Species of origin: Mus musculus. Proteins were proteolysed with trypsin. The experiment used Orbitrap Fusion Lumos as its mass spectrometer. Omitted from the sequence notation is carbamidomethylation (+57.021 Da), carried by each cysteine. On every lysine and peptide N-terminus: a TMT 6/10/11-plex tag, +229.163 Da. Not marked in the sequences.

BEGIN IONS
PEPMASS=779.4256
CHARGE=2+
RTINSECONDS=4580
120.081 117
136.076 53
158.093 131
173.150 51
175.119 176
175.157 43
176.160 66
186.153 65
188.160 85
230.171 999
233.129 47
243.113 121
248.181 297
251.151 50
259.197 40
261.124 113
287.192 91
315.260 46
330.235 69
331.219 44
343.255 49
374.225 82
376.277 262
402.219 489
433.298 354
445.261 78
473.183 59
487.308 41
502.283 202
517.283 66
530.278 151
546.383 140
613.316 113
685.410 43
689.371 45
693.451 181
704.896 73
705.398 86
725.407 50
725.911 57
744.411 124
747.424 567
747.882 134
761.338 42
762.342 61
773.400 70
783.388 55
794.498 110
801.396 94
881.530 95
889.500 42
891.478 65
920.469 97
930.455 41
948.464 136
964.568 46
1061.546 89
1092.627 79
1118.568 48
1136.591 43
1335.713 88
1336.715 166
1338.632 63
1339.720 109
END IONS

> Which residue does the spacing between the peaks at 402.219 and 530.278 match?
The peaks are 128.059 apart, matching glutamine (Q) with residue mass 128.059.

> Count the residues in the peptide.
10 amino acid residues.

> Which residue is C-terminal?
That is lysine (K).

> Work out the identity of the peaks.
{"y1 +K": 376.28, "y2 +G": 433.30, "y3 +L": 546.38, "y4 +F": 693.45, "y5 +T": 794.50, "y6 +S": 881.53, "b1 +G": 287.19, "b2 +D": 402.22, "b3 +Q": 530.28, "y7-CH4SO": 964.57, "y8-CH4SO": 1092.63, "b4-CH4SO": 613.32, "b6-CH4SO": 801.40, "b7-CH4SO": 948.46, "b8-CH4SO": 1061.55, "b9-CH4SO": 1118.57, "a1": 259.20, "a2": 374.23, "a3": 502.28, "precursor-CH4SO^2+": 747.42, "immonium F": 120.08, "whole tag": 230.17}

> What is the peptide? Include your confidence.
- GDQM(+15.99)STFLGK (99%)

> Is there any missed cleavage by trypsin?
None.

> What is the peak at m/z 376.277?
m/z 376.277: y1, the last residue (K), charge 1+.